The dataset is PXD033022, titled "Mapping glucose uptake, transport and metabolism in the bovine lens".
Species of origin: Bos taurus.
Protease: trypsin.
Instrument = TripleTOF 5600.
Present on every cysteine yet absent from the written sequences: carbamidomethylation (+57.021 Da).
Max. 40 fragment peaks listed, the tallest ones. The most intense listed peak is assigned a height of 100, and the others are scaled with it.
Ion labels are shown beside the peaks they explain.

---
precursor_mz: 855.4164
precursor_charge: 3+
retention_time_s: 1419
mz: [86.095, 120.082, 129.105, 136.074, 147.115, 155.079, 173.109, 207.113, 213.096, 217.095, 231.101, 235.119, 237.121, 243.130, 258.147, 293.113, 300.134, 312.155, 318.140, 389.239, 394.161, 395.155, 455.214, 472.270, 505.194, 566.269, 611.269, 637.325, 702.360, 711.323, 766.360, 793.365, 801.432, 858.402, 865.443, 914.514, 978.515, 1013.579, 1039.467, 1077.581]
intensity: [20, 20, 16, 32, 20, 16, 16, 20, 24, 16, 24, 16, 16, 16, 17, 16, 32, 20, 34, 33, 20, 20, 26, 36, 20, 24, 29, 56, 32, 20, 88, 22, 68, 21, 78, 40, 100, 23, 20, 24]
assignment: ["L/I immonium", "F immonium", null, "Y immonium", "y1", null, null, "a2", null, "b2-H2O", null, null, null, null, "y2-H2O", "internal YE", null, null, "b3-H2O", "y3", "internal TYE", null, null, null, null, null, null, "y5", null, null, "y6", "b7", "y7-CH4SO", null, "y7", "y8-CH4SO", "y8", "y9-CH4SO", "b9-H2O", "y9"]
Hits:
* FSTESIQTYEETAVIVETM[Oxidation]IEK (probable)
Monoisotopic mass: 2563.2251 Da | Explained intensity: 64% | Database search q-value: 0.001 | Organism: Bos taurus | Observed mass: 2563.227 Da | Order taken from the database: F1-Q7, T8-A13, T18-M19, I20-E21